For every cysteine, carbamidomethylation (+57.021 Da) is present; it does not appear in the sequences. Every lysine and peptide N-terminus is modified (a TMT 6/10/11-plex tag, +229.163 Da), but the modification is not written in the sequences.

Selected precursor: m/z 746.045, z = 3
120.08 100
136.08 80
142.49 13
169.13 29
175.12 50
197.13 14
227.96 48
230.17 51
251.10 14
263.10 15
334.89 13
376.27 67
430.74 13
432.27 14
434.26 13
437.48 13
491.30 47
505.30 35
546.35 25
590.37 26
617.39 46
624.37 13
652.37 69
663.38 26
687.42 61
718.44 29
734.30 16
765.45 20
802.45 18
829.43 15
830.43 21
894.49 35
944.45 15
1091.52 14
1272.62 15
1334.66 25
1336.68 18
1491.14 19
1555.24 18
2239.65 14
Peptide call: GFAFIEFDDYDPVDK (confidence 99%)
Elemental formula: C100[13C]8H152N18[15N]2O31
Bond coverage: 10 of 14
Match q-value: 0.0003
Source protein: Heterogeneous nuclear ribonucleoprotein 87F (Hrb87F, P48810)
Protein positions: 157-171
Taxon: Drosophila melanogaster
Residues whose order the peaks leave open: G1-F2, F7-Y10
Annotation: y1 376.27, y2 491.30, y3 590.37, y4 687.42, y5 802.45, b2 434.26, b3 505.30, b4 652.37, b5 765.45, b6 894.49, a4 624.37, internal-PV-CO 169.13, internal-PV 197.13, internal-FD 263.10, imm F 120.08, imm Y 136.08, intact tag 230.17

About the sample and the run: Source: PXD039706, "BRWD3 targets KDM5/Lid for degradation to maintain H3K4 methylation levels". Sample from Drosophila melanogaster. Experimental condition: material: embryos; time: 18-24 h after egg laying; extract: anti-HA immunoprecipitation; mixed conditions: BRWD3-HA IP and Oregon-R control IP, 3 replicates each. Protease: trypsin. The instrument in this experiment was Orbitrap Fusion; ions were fragmented by HCD.